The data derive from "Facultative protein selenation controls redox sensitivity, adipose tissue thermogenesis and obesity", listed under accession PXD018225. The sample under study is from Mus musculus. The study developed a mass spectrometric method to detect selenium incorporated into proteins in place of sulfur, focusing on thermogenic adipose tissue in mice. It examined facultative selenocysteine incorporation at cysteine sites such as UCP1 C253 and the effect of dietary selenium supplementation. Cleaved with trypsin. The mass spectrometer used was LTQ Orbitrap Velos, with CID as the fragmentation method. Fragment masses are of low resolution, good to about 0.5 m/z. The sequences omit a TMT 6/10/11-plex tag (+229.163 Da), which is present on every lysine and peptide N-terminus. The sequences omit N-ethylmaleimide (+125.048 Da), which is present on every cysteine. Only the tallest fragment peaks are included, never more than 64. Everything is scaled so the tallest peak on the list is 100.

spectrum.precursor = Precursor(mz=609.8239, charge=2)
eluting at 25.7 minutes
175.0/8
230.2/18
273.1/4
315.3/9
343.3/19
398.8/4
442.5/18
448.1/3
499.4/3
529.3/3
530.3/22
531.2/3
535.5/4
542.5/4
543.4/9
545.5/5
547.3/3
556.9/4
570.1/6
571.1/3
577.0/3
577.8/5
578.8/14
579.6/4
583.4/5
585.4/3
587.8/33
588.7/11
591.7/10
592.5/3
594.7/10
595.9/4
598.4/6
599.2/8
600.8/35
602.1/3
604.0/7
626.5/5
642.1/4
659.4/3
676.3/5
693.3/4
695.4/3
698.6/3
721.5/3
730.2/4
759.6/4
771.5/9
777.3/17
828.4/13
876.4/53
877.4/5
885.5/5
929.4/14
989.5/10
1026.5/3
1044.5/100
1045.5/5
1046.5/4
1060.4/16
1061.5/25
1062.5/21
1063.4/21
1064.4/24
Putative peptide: IVTCGTDR
Reliability: 99%
Other candidates: none
Formula: C48[13C]4H88N13[15N]O17S
Precursor mass error: +4.5 ppm
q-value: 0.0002
Protein match: Actin-related protein 2/3 complex subunit 1B (Arpc1b, Q9WV32)
Organism: Mus musculus
Stretches of unproven order: none
Peak assignments:
175.0 y1
273.1 y2-NH3
315.3 a1
343.3 b1
442.5 b2
448.1 y4
543.4 b3
600.8 prec-H2O 2+
676.3 y5
771.5 b4
777.3 y6
828.4 b5
876.4 y7
877.4 y7 13C
929.4 b6
1026.5 b7-H2O
1044.5 b7
1045.5 b7 13C